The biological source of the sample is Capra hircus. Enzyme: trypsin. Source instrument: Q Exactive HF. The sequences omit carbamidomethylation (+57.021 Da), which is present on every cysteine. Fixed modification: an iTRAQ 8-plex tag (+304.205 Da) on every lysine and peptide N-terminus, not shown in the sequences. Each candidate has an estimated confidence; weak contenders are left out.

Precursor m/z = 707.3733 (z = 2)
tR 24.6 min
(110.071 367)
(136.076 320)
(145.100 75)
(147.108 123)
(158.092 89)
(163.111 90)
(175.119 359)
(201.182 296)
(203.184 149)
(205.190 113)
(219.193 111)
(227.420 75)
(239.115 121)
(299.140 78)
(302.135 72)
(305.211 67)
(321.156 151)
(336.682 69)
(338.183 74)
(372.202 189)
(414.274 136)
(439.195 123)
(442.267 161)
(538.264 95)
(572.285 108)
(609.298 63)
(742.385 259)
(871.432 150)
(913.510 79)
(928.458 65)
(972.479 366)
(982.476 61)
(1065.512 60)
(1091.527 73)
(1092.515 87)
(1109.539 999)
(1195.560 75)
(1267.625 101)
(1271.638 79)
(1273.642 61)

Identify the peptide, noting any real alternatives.
HTEAVAYYR
Confidence in the match: 0.99
Could also be: n/a

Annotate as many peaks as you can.
175.119 = y1; 338.183 = y2; 572.285 = y4; 742.385 = y6; 871.432 = y7; 972.479 = y8; 442.267 = b1; 372.202 = b4++; 913.510 = b6; 158.092 = y1-NH3; 321.156 = y2-NH3; 414.274 = a1; 302.135 = internal-TEA; 110.071 = imm. H; 136.076 = imm. Y; 305.211 = intact tag

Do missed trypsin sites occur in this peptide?
No.